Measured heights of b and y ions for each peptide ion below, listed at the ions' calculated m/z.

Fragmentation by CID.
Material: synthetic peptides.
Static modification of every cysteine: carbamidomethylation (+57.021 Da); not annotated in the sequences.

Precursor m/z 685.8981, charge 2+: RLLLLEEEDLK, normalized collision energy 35
260.197	21	y_2
375.224	4	y_3
383.277	2	b_3
496.361	5	b_4
504.266	6	y_4
556.303	1	b_9^2+
609.445	10	b_5
633.309	7	y_5
738.487	14	b_6
762.352	3	y_6
867.530	14	b_7
875.436	3	y_7
988.520	2	y_8
996.572	11	b_8
1101.604	1	y_9
1111.599	100	b_9
1214.688	3	y_10
1224.683	25	b_10

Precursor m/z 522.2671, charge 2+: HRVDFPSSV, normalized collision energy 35
205.118	12	y_2
254.635	3	b_4^2+
292.150	3	y_3
294.167	10	b_2
328.169	7	b_5^2+
376.696	25	b_6^2+
389.203	55	y_4
393.236	4	b_3
420.212	45	b_7^2+
453.738	3	y_8^2+
463.728	100	b_8^2+
508.263	55	b_4
536.271	33	y_5
651.298	1	y_6
655.331	72	b_5
750.367	5	y_7
752.384	4	b_6
839.416	16	b_7
906.468	3	y_8
926.448	5	b_8

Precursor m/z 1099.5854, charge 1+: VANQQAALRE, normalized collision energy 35
413.214	3	b_4
417.246	3	y_3
488.283	6	y_4
541.273	8	b_5
559.320	10	y_5
612.310	6	b_6
683.347	8	b_7
687.378	8	y_6
796.431	10	b_8
815.437	14	y_7
929.480	13	y_8
952.532	100	b_9
1000.517	4	y_9

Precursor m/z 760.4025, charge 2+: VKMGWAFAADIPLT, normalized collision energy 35
330.202	32	y_3
443.286	4	y_4
558.313	2	y_5
595.805	2	b_11^2+
602.312	4	b_5
629.350	6	y_6
644.331	19	b_12^2+
673.349	5	b_6
700.388	26	y_7
820.417	9	b_7
847.456	2	y_8
891.455	8	b_8
918.493	2	y_9
962.492	8	b_9
1077.519	9	b_10
1190.603	100	b_11
1287.655	2	b_12
1292.634	2	y_12